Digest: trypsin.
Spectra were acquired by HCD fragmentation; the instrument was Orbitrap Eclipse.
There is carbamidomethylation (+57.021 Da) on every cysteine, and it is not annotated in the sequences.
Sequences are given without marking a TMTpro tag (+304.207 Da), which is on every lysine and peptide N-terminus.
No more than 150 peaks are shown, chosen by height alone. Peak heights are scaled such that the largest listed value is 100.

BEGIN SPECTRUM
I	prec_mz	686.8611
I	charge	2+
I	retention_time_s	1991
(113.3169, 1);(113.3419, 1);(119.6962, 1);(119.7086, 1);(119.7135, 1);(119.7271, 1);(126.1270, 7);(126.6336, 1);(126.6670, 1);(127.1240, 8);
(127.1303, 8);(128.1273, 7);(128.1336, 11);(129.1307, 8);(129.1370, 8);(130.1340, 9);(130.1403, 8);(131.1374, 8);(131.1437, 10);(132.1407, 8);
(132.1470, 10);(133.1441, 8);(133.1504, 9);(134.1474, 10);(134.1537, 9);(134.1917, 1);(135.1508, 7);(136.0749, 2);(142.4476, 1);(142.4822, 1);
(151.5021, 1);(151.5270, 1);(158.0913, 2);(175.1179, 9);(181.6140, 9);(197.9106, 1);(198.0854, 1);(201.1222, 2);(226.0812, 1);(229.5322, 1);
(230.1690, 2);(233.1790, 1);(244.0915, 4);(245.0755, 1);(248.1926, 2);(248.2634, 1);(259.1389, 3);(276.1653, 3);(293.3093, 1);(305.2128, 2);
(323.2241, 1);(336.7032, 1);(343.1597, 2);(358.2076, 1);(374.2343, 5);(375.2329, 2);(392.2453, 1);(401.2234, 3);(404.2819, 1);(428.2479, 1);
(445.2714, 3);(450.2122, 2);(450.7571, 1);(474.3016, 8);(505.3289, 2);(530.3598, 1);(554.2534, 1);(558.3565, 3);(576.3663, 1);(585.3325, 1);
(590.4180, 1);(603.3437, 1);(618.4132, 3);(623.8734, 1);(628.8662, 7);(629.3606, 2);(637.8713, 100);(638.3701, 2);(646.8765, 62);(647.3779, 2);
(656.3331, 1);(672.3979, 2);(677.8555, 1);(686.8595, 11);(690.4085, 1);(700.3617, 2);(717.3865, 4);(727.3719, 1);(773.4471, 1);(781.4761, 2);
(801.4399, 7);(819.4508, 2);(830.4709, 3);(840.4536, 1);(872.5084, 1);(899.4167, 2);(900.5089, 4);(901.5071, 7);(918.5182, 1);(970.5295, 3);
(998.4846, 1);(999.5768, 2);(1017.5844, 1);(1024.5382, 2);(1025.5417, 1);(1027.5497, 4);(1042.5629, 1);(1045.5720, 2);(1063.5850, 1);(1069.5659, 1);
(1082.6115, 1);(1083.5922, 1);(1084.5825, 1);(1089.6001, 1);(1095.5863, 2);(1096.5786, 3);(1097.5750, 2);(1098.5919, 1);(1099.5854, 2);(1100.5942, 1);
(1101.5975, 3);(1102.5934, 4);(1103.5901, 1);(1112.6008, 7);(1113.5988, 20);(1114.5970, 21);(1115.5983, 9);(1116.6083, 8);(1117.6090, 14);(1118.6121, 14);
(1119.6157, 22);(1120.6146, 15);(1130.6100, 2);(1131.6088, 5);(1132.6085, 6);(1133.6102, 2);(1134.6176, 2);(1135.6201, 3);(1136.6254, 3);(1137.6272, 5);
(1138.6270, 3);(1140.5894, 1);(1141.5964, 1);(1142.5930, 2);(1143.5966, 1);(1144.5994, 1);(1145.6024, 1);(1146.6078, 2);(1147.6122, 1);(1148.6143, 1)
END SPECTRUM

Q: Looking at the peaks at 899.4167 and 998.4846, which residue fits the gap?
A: The interval measures 99.0679 and matches valine (V), residue mass 99.0684.

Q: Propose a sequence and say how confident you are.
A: S(ph)AINEVVTR
How sure: confident

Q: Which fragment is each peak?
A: 126.1270 (tag reporter) | 127.1240 (tag reporter) | 127.1303 (tag reporter) | 128.1273 (tag reporter) | 128.1336 (tag reporter) | 129.1307 (tag reporter) | 129.1370 (tag reporter) | 130.1340 (tag reporter) | 130.1403 (tag reporter) | 131.1374 (tag reporter) | 131.1437 (tag reporter) | 132.1407 (tag reporter) | 132.1470 (tag reporter) | 133.1441 (tag reporter) | 133.1504 (tag reporter) | 134.1474 (tag reporter) | 134.1537 (tag reporter) | 135.1508 (tag reporter) | 158.0913 (y1-NH3) | 175.1179 (y1) | 259.1389 (y2-NH3) | 276.1653 (y2) | 305.2128 (cleaved tag) | 343.1597 (NEV internal) | 358.2076 (y3-NH3) | 375.2329 (y3) | 445.2714 (b2-H3PO4) | 474.3016 (y4) | 558.3565 (b3-H3PO4) | 585.3325 (y5-H2O) | 603.3437 (y5) | 637.8713 (precursor-H3PO4²⁺) | 638.3701 (precursor-H3PO4²⁺+i) | 656.3331 (b3) | 672.3979 (b4-H3PO4) | 677.8555 (precursor-H2O²⁺) | 686.8595 (precursor²⁺) | 700.3617 (y6-NH3) | 717.3865 (y6) | 801.4399 (b5-H3PO4) | 830.4709 (y7) | 899.4167 (b5) | 900.5089 (b6-H3PO4) | 901.5071 (y8) | 998.4846 (b6) | 999.5768 (b7-H3PO4)

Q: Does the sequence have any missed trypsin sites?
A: None present.

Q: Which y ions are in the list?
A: y1, y2, y3, y4, y5, y6, y7 and y8.

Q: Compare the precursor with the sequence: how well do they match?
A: The deviation from the calculated m/z of 686.8615 is -0.5 ppm.

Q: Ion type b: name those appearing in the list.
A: b3, b5 and b6.